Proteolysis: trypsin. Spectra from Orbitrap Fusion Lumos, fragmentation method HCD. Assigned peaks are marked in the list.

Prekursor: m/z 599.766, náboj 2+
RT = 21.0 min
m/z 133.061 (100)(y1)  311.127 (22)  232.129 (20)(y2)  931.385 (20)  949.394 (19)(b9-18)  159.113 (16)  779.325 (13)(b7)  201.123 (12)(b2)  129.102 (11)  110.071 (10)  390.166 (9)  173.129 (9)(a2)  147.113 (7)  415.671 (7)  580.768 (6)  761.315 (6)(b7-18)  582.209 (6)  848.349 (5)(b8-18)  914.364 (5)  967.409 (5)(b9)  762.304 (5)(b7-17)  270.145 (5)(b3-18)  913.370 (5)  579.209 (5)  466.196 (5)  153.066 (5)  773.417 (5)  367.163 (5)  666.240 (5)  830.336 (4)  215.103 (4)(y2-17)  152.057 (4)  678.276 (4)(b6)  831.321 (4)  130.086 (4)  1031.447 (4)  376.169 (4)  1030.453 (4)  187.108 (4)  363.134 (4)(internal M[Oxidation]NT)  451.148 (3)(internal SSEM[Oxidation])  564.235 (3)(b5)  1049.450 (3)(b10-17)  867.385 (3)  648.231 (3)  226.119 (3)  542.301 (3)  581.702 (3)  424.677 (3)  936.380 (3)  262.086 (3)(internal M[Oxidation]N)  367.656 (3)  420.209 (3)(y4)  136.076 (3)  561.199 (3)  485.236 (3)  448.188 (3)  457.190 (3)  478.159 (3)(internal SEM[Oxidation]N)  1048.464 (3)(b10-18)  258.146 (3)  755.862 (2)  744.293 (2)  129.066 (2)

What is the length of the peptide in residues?
The peptide is 11 residues long.

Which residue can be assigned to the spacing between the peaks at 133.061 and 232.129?
Gap: 99.068 | Match: valine (V) | Residue mass: 99.068

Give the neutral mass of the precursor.
Using (m/z − 1.00728) × 2, the mass is 1197.517 Da.

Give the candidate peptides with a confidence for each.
{"LSSEM[Oxidation]NTSTVN": "confident, 99%"}